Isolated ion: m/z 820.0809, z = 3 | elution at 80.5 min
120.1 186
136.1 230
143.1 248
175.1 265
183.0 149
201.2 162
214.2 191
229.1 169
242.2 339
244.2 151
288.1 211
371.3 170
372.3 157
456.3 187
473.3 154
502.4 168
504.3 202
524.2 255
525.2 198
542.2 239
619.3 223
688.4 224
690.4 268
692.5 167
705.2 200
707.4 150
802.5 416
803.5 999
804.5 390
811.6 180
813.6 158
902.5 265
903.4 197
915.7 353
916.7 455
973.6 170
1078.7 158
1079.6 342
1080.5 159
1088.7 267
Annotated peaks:
175.1	y1
504.3	y4
619.3	y5
690.4	y6
803.5	y7
902.5	y8
973.6	y9
1088.7	y10
242.2	b2
456.3	b4
143.1	a1
214.2	a2
811.6	a8
804.5	y7 13C
903.4	y8 13C
Best candidate: (cam)-LAITNPTADTSDIDAVIADLSER
Estimated confidence: very low, 35%
Observed mass: 2457.221 Da

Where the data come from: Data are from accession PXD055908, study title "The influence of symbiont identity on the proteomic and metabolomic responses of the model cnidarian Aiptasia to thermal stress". Sampled organism(s): Exaiptasia diaphana. Conditions of this sample: material: host tissue fraction (symbionts removed). Proteolytic enzyme: trypsin. The instrument in this experiment was Orbitrap Fusion Lumos; ions were fragmented by HCD. Fragments were measured at unit resolution, so match them within 0.5 m/z.